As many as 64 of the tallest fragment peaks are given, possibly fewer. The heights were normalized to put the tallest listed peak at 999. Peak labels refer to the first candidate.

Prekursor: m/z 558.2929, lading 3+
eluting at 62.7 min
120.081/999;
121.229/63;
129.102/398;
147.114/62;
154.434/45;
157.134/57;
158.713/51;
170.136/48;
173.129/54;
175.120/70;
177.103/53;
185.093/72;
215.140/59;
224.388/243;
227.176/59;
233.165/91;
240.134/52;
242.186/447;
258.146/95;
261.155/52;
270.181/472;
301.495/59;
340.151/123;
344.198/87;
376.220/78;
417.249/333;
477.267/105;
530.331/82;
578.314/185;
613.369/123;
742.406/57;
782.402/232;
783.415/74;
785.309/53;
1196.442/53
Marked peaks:
120.081 → F immonium
270.181 → b2
242.186 → a2
129.102 → a1
417.249 → b3
782.402 → y7
578.314 → y5
613.369 → b5-H2O
477.267 → y4
258.146 → y2-NH3
530.331 → b4
376.220 → y3
147.114 → y1
215.140 → int(LT)
742.406 → b6-H2O
Proposed sequence: (cam)-VIFLTEMGFTTTQK
Probability: 0.70
Close rivals: other (confidence 0.30)
Neutral mass: 1671.857 Da

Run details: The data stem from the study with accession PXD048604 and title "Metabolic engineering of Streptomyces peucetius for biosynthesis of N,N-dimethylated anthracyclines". The sample derives from Streptomyces peucetius subsp. caesius. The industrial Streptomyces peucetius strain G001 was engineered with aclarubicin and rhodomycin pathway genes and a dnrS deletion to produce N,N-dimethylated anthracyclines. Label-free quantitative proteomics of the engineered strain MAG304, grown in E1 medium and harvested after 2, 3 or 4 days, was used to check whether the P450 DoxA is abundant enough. The peptides come from proteins digested with trypsin. Spectra from Q Exactive HF, fragmentation method HCD.